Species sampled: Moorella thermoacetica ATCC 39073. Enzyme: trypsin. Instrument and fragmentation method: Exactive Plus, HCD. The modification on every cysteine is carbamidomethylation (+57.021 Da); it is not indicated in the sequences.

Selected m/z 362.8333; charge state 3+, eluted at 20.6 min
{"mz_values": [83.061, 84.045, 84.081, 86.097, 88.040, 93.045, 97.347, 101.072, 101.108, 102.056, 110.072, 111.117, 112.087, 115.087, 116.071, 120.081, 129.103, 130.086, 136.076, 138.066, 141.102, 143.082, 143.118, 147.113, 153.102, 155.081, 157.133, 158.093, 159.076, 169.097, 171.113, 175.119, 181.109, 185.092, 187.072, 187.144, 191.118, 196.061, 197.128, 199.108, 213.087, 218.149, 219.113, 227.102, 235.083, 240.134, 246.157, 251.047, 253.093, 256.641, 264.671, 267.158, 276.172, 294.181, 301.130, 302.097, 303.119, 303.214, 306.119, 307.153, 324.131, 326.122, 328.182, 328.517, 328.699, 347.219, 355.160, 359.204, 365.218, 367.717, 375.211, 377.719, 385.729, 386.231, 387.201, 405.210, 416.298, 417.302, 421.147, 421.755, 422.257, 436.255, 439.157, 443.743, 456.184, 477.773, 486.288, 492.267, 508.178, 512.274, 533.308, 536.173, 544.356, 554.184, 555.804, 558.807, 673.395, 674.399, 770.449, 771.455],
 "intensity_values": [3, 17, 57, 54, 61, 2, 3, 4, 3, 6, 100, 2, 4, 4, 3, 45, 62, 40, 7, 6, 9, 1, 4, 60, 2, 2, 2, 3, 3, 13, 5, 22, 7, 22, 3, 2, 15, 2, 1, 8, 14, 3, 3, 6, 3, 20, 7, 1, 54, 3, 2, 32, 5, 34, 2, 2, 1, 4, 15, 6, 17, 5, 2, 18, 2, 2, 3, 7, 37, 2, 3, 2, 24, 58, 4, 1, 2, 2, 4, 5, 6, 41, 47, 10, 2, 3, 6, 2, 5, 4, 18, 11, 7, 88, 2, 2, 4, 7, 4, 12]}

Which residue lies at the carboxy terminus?
Lysine, symbol K.

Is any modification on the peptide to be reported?
No, nothing to report.

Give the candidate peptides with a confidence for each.
HDADDPAAFK
Posterior probability: 0.99

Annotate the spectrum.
{"84.08": "immonium K-17", "88.04": "immonium D", "101.11": "immonium K", "110.07": "immonium H", "115.09": "internal-AA-28", "120.08": "immonium F", "129.10": "y1-18", "130.09": "y1-17", "141.10": "internal-PA-28", "143.08": "internal-AA", "147.11": "y1", "159.08": "internal-DA-28", "169.10": "internal-PA", "185.09": "internal-DP-28", "187.07": "internal-DA", "191.12": "internal-AF-28", "213.09": "internal-DP", "219.11": "internal-AF", "235.08": "b2-18", "240.13": "internal-PAA", "253.09": "b2", "267.16": "y5^2", "276.17": "y2-18", "294.18": "y2", "302.10": "internal-DAD", "306.12": "b3-18", "324.13": "b3", "326.12": "b6^2", "355.16": "internal-DPAA", "365.22": "y3", "387.20": "internal-PAAF", "421.15": "b4-18", "436.26": "y4", "439.16": "b4", "533.31": "y5", "536.17": "b5-18", "554.18": "b5"}
Probably co-isolated: TPDPEQLKR, charge 3, m/z 361.87; its peaks: y1 175.12, b2 199.11, y2 303.21, y3 416.30, y4 544.36, y5 673.40, y6 770.45